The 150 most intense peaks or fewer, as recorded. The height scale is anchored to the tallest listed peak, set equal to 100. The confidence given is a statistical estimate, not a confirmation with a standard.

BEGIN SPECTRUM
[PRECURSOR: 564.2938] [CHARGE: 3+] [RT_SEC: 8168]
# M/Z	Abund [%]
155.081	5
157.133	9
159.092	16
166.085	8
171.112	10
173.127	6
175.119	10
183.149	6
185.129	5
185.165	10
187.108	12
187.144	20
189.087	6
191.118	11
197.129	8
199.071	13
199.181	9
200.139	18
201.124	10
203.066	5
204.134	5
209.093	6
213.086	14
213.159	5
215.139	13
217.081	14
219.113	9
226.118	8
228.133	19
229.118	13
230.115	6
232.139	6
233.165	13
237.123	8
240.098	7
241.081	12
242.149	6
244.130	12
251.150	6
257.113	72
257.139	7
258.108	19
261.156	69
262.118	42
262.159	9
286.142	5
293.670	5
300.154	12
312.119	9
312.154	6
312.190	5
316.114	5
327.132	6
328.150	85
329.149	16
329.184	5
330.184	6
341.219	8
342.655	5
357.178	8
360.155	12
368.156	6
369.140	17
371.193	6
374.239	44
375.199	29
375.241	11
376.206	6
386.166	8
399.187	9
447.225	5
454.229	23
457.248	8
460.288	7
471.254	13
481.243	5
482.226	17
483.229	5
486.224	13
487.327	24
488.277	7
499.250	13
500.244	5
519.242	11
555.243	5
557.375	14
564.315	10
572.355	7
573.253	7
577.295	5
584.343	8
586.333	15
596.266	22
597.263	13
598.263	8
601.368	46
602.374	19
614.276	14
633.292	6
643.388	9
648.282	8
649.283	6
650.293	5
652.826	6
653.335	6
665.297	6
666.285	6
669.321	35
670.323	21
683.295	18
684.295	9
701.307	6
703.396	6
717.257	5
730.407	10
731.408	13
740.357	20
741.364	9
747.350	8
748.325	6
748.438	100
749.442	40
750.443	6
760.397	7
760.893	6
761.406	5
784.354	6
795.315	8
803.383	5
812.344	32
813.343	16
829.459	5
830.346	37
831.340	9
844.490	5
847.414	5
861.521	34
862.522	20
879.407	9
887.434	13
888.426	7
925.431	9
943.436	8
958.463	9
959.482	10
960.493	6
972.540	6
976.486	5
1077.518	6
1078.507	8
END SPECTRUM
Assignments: y2 = 261.156, y3 = 374.239, y4 = 487.327, y5 = 601.368, y6 = 748.438, y7 = 861.521, b2 = 258.108, b3 = 329.149, b4 = 386.166, b5 = 499.250, b6 = 614.276, b7 = 701.307, b8 = 830.346, b9 = 943.436, y2-NH3 = 244.130, y5-NH3 = 584.343, y6-NH3 = 731.408, y7-NH3 = 844.490, y8-H2O = 972.540, b2-H2O = 240.098, b2-NH3 = 241.081, b3-NH3 = 312.119, b4-H2O = 368.156, b4-NH3 = 369.140, b5-H2O = 481.243, b5-NH3 = 482.226, b6-H2O = 596.266, b7-H2O = 683.295, b8-H2O = 812.344, b9-H2O = 925.431, a2 = 230.115, a5 = 471.254, internal GI = 171.112, internal SE-CO = 189.087, internal SE-H2O = 199.071, internal NI-CO = 200.139, internal ID-CO = 201.124, internal DS = 203.066, internal SE = 217.081, internal NI = 228.133, internal ID = 229.118, internal AGI = 242.149, internal FN = 262.118, internal GID = 286.142, internal NIL = 341.219, internal AGID = 357.178, internal EAGI = 371.193, y2 13C = 262.159, y3 13C = 375.241, b5-NH3 13C = 483.229, y5 13C = 602.374, b7-H2O 13C = 684.295, y6 13C = 749.442, y6 13C2 = 750.443, b8-H2O 13C = 813.343, y7 13C = 862.522
What it could be: {"QEAGIDSEIFNILNK": 0.99}
Error: +1.3 ppm | Cleavages seen: 12 of 14 | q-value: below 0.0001 | From protein: Ferritin/DPS domain-containing protein (aq_331, O66666) | Residues: 145-159
Apparently also in the isolation window: LADEGFVAFAPDFYK/3 at m/z 563.94, with b2 = 185.129, b3 = 300.154, b6 = 633.292, y5 = 669.321, y6 = 740.357, y7 = 887.434, y8 = 958.463

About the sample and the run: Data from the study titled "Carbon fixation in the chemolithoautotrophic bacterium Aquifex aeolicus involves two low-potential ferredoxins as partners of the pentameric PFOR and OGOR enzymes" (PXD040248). Source species: Aquifex aeolicus. Proteins were subjected to digestion with trypsin. Which instrument and fragmentation? Q Exactive and HCD.